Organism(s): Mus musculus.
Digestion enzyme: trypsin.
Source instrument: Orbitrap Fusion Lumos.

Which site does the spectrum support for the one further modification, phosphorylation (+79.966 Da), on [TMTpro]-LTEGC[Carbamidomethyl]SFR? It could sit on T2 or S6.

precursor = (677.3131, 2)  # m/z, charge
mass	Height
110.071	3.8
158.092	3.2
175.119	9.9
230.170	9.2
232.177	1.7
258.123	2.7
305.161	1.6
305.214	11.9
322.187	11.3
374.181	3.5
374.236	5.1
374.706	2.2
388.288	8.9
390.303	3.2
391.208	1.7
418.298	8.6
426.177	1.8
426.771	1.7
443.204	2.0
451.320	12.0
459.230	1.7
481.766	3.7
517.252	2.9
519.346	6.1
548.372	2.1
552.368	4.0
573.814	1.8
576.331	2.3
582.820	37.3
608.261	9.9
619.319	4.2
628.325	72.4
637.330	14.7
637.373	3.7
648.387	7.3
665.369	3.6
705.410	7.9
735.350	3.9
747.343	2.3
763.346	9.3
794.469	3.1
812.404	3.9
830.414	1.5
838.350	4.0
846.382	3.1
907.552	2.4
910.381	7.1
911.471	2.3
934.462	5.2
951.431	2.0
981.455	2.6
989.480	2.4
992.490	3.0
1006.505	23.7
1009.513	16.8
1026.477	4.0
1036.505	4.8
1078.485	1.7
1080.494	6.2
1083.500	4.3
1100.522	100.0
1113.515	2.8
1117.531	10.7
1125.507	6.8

What is seen for b2 at 519.346, b3 at 648.387 and b4 at 705.410 fits S6 and does not fit T2. The site is S6, that is, [TMTpro]-LTEGC[Carbamidomethyl]S[Phospho]FR.

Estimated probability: 99%
What each peak is: y1-17 158.092, y1 175.119, y2-17 305.161, whole tag 305.214, y2 322.187, a1 390.303, y3-98 391.208, b1 418.298, b2 519.346, y5-98 608.261, p-98^2 628.325, b3 648.387, b4 705.410, y7-98 838.350, b6-98 934.462